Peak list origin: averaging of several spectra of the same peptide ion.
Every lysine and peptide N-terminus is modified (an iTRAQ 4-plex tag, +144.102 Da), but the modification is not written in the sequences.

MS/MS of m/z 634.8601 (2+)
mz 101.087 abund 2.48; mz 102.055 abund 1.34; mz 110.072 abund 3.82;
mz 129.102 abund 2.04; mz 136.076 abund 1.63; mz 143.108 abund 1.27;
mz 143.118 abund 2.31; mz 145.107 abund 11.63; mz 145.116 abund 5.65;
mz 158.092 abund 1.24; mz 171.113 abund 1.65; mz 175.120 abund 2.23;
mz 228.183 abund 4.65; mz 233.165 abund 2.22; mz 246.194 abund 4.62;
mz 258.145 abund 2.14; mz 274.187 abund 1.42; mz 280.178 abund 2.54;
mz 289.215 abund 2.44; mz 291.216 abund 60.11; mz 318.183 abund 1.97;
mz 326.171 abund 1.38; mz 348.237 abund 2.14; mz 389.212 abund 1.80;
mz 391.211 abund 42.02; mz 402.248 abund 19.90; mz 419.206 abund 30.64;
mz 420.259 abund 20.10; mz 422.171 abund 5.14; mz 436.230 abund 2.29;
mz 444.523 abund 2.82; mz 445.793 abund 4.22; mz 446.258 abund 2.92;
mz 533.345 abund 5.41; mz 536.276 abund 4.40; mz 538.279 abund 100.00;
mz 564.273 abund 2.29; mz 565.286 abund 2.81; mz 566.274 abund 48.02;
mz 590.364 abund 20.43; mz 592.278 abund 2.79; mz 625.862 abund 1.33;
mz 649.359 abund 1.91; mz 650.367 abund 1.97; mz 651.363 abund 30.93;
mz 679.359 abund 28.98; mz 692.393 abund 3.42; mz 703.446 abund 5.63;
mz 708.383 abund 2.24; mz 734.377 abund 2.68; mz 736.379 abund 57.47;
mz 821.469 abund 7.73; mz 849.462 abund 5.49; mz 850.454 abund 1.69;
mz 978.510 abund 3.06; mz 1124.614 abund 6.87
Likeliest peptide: Q[-17.0265]YFLGLEK, 99%
Chemical formula: C56[13C]6H93N11[15N]2O15; Monoisotopic mass: 1267.7056 Da; Matched intensity: 85%; Protein match: Photosystem I chlorophyll a/b-binding protein 3-1, chloroplastic (LHCA3, Q9SY97); Position in protein: 183-190; Species: Arabidopsis thaliana; Stretches of unproven order: Q1-Y2
Labelled peaks:
mz 101.087 abund 2.48 (unassigned); mz 102.055 abund 1.34 (imm E); mz 110.072 abund 3.82 (unassigned);
mz 129.102 abund 2.04 (unassigned); mz 136.076 abund 1.63 (imm Y); mz 143.108 abund 1.27 (unassigned);
mz 143.118 abund 2.31 (int(LG-CO)); mz 145.107 abund 11.63 (tag ion); mz 145.116 abund 5.65 (unassigned);
mz 158.092 abund 1.24 (unassigned); mz 171.113 abund 1.65 (int(LG)); mz 175.120 abund 2.23 (unassigned);
mz 228.183 abund 4.65 (unassigned); mz 233.165 abund 2.22 (unassigned); mz 246.194 abund 4.62 (unassigned);
mz 258.145 abund 2.14 (unassigned); mz 274.187 abund 1.42 (y1-NH3); mz 280.178 abund 2.54 (unassigned);
mz 289.215 abund 2.44 (unassigned); mz 291.216 abund 60.11 (y1); mz 318.183 abund 1.97 (int(FLG));
mz 326.171 abund 1.38 (unassigned); mz 348.237 abund 2.14 (unassigned); mz 389.212 abund 1.80 (unassigned);
mz 391.211 abund 42.02 (a2); mz 402.248 abund 19.90 (y2-H2O); mz 419.206 abund 30.64 (b2);
mz 420.259 abund 20.10 (y2); mz 422.171 abund 5.14 (unassigned); mz 436.230 abund 2.29 (unassigned);
mz 444.523 abund 2.82 (unassigned); mz 445.793 abund 4.22 (unassigned); mz 446.258 abund 2.92 (unassigned);
mz 533.345 abund 5.41 (y3); mz 536.276 abund 4.40 (unassigned); mz 538.279 abund 100.00 (a3);
mz 564.273 abund 2.29 (unassigned); mz 565.286 abund 2.81 (unassigned); mz 566.274 abund 48.02 (b3);
mz 590.364 abund 20.43 (y4); mz 592.278 abund 2.79 (unassigned); mz 625.862 abund 1.33 (prec-H2O++);
mz 649.359 abund 1.91 (unassigned); mz 650.367 abund 1.97 (unassigned); mz 651.363 abund 30.93 (a4);
mz 679.359 abund 28.98 (b4); mz 692.393 abund 3.42 (unassigned); mz 703.446 abund 5.63 (y5);
mz 708.383 abund 2.24 (a5); mz 734.377 abund 2.68 (unassigned); mz 736.379 abund 57.47 (b5);
mz 821.469 abund 7.73 (a6); mz 849.462 abund 5.49 (b6); mz 850.454 abund 1.69 (b6 13C);
mz 978.510 abund 3.06 (b7); mz 1124.614 abund 6.87 (unassigned)

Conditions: The sample analysed here came from Arabidopsis thaliana. The fragmentation method was HCD.